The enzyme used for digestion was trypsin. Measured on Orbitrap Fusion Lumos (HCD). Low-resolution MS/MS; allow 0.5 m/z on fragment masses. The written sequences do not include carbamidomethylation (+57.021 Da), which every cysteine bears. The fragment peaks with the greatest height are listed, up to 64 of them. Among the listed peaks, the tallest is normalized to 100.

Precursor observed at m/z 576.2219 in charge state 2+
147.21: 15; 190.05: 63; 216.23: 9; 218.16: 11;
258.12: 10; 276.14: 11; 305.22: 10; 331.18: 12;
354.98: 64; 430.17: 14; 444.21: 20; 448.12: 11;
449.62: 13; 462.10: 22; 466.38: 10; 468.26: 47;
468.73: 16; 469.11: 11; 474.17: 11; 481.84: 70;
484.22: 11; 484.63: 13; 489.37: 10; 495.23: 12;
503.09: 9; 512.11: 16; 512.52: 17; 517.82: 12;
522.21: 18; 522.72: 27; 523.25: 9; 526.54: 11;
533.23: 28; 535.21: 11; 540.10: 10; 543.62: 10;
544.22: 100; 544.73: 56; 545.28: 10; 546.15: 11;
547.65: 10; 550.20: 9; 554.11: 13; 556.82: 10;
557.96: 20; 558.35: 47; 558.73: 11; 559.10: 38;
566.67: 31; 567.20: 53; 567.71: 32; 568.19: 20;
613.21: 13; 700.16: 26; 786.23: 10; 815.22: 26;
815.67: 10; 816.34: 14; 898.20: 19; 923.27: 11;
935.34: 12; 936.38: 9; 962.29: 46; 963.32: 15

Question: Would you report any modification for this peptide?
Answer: Affirmative: acetylation on the N-terminus, oxidation on M1 and oxidation on M2.

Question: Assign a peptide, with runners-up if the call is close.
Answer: {"[Acetyl]-M[Oxidation]M[Oxidation]DSEAHEK": "very high, 99%"}

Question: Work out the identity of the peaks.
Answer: 147.21 -> y1+, 190.05 -> b1+, 276.14 -> y2+, 481.84 -> y8++, 484.22 -> y4+, 567.20 -> prec-H2O++, 613.21 -> y5+, 700.16 -> y6+, 815.22 -> y7+, 962.29 -> y8+, 963.32 -> y8+ iso1

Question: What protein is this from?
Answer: Mitochondrial nicotinamide adenine dinucleotide transporter SLC25A51 (Slc25a51, Q5HZI9), residues 1 to 9.

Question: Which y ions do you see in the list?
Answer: y1, y2, y4, y5, y6, y7 and y8.

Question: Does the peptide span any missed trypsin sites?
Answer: The peptide contains none.

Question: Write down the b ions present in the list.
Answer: b1.